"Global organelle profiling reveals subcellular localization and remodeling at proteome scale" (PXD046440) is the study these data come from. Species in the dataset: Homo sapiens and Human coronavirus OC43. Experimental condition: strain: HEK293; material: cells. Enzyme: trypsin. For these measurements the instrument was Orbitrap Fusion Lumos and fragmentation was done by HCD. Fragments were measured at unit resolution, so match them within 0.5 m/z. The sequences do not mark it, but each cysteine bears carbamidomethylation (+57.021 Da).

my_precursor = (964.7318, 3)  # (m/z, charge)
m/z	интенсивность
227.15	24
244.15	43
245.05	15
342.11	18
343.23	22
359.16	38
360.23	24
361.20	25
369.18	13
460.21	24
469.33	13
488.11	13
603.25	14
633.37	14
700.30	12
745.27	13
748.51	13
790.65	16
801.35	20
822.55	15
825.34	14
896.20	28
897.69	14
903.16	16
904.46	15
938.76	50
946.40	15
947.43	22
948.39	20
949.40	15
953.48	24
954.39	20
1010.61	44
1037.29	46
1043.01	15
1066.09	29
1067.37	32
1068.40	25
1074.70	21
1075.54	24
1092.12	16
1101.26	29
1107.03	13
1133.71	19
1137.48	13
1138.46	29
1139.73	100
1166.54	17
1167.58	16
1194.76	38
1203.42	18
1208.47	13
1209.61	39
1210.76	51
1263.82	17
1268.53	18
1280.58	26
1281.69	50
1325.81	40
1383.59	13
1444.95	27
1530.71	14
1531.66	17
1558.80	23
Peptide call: DQDEQEELDFLFDEEMEQM[+15.9949]DGRK - 75% / DQDEQEELDFLFDEEM[+15.9949]EQMDGRK - 25%
Taxon: Homo sapiens; Measured neutral mass: 2891.174 Da
Fragment annotation for the leading candidate:
1010.61: y8+
1268.53: y10+
1383.59: y11+
1530.71: y12+
822.55: y13++
896.20: y14++
953.48: y15++
1074.70: y17++
1203.42: y19++
244.15: b2+
359.16: b3+
488.11: b4+
745.27: b6+
1209.61: b19++
343.23: y3-NH3+
227.15: b2-NH3+
460.21: a4+